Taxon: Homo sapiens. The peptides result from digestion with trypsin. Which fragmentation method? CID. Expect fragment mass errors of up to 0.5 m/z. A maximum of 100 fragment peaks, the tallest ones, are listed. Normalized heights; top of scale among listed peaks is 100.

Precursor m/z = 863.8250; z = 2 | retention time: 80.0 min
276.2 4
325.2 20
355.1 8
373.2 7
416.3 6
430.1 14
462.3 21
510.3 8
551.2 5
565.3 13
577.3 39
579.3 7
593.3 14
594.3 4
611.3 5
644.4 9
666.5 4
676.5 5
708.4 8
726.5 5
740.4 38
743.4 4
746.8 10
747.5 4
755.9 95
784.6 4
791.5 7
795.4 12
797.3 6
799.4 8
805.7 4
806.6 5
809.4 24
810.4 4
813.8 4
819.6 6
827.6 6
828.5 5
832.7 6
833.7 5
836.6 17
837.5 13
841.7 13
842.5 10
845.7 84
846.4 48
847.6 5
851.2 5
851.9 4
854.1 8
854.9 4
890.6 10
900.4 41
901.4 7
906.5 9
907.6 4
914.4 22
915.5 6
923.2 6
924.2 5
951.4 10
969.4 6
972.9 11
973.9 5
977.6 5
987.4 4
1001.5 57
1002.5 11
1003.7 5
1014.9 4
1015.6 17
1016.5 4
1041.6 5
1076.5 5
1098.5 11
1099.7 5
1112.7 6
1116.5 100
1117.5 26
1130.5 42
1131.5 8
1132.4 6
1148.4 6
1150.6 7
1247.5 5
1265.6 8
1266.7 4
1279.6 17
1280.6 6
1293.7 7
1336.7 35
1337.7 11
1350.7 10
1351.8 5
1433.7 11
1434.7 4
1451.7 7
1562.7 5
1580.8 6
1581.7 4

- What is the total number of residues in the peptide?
  13 residues in total.

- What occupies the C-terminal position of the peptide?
  Lysine (K).

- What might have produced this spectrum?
  ESC[Propionamide]GYDTC[Carbamidomethyl]YDWEK
Confidence: 90%
Runners-up: none

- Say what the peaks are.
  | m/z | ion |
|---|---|
| 276.2 | y2 |
| 373.2 | b3-H2O |
| 430.1 | b4-H2O |
| 462.3 | y3 |
| 577.3 | y4 |
| 593.3 | b5-H2O |
| 611.3 | b5 |
| 726.5 | b6 |
| 740.4 | y5 |
| 746.8 | y11-H2O++ |
| 755.9 | y11++ |
| 799.4 | y12++ or a7 |
| 809.4 | b7-H2O |
| 810.4 | b7-H2O M+1 |
| 900.4 | y6 |
| 901.4 | y6 M+1 |
| 969.4 | b8-H2O |
| 987.4 | b8 |
| 1001.5 | y7 |
| 1002.5 | y7 M+1 |
| 1098.5 | y8-H2O |
| 1099.7 | y8-H2O M+1 |
| 1116.5 | y8 |
| 1117.5 | y8 M+1 |
| 1150.6 | b9 |
| 1247.5 | b10-H2O |
| 1265.6 | b10 |
| 1266.7 | b10 M+1 |
| 1279.6 | y9 |
| 1280.6 | y9 M+1 |
| 1336.7 | y10 |
| 1337.7 | y10 M+1 |
| 1451.7 | b11 |
| 1562.7 | b12-H2O |

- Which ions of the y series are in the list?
  y2, y3, y4, y5, y6, y7, y8, y9, y10 and y11.

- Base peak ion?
  You are looking at y8 at m/z 1116.5, which corresponds to the last 8 residues (DTCYDWEK), charge 1+.